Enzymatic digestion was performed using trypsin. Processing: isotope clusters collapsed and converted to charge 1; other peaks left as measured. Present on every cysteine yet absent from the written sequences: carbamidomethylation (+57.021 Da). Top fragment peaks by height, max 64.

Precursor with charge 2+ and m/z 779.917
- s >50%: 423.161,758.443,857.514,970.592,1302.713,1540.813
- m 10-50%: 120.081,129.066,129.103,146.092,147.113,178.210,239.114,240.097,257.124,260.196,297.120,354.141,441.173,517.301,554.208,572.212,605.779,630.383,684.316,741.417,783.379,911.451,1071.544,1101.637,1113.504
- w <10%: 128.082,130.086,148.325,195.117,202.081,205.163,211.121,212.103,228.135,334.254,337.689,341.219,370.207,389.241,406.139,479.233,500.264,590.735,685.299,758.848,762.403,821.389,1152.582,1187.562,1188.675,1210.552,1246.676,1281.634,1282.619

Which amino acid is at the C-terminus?
Lysine [K].

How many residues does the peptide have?
It contains 14 residues.

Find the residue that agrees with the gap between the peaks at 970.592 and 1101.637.
Here the gap is 131.045, a match for methionine (M) with its residue mass of 131.040.

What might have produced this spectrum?
QQGGSMLVQLQELK - confident

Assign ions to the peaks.
- 129.103: y1-H2O
- 130.086: y1-NH3
- 147.113: y1
- 202.081: internal-GGS
- 228.135: internal-VQ
- 239.114: b2-H2O
- 240.097: b2-NH3
- 257.124: b2
- 260.196: y2
- 297.120: b3-NH3
- 341.219: internal-LVQ
- 354.141: b4-NH3
- 370.207: internal-QLQ
- 389.241: y3
- 441.173: b5-NH3
- 517.301: y4
- 572.212: b6-NH3
- 630.383: y5
- 684.316: b7-H2O
- 685.299: b7-NH3
- 741.417: y6-NH3
- 758.443: y6
- 783.379: b8-H2O
- 857.514: y7
- 911.451: b9-H2O
- 970.592: y8
- 1101.637: y9
- 1152.582: b11-H2O
- 1188.675: y10
- 1281.634: b12-H2O
- 1282.619: b12-NH3
- 1302.713: y12

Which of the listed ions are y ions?
y1, y2, y3, y4, y5, y6, y7, y8, y9, y10 and y12.

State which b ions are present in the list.
b2.